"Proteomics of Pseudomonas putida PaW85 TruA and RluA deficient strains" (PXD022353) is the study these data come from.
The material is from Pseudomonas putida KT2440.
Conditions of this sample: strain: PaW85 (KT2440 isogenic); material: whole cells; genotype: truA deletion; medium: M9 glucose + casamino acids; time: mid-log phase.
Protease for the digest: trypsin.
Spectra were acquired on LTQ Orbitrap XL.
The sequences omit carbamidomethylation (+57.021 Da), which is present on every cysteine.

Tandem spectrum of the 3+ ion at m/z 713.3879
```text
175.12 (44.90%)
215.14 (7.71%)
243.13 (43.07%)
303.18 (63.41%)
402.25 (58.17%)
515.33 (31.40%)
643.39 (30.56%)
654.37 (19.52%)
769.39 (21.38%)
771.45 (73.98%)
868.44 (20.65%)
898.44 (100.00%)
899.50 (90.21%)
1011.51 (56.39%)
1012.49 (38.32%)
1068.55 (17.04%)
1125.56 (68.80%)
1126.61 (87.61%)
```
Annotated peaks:
m/z 175.12: y1 +R
m/z 303.18: y2 +Q
m/z 402.25: y3 +V
m/z 515.33: y4 +L
m/z 643.39: y5 +Q
m/z 771.45: y6 +Q
m/z 899.50: y7 +Q
m/z 1126.61: y10 +GGL
m/z 654.37: b5
m/z 769.39: b6 +D
m/z 898.44: b7 +E
m/z 1011.51: b8 +I
m/z 1068.55: b9 +G
m/z 1125.56: b10 +G
m/z 868.44: b15++
m/z 215.14: int EI-CO
m/z 243.13: int EI
Match: RQQLQDEIGGLQQQLVQR with an M+1 precursor
ID confidence: 0.90
Modifications: none
Monoisotopic mass: 2136.1400 Da
Intensity explained: 96%
Cleavages seen: 13 of 17
Precursor neutral mass: 2137.142 Da (M+1 peak)
Residues whose order the peaks leave open: R1-Q5